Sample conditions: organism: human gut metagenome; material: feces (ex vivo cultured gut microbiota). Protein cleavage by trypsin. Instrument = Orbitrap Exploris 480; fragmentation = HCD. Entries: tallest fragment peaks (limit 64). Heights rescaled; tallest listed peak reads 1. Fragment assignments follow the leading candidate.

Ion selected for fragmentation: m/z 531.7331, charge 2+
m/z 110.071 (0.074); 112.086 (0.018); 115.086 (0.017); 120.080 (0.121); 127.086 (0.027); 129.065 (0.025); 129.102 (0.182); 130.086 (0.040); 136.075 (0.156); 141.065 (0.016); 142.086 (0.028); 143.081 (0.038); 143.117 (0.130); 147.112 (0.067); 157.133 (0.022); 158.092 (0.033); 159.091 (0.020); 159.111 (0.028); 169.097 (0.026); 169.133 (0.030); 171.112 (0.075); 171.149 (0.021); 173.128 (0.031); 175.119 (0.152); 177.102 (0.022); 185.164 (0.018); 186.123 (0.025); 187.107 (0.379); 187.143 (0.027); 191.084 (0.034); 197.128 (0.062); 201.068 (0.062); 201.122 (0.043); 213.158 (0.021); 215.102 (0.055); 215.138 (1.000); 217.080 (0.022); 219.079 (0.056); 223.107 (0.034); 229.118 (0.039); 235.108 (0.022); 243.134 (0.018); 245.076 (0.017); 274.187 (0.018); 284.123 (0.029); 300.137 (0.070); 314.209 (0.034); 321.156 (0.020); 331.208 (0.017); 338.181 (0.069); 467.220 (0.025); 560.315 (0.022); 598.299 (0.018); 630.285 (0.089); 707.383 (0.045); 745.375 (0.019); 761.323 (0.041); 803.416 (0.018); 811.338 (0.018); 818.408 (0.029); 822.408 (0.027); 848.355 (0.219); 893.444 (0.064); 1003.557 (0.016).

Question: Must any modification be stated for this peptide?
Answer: No, there is none to report.

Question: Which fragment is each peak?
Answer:
ion	m/z
y1	175.119
y2	338.181
y3	467.220
y4	630.285
y5	761.323
y6	848.355
b2	215.102
y1-NH3	158.092
y2-NH3	321.156
b3-H2O	284.123
a2	187.107
imm. R-NH3	112.086
imm. Y	136.075

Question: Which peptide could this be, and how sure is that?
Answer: DVSMYEYR (confidence 99%)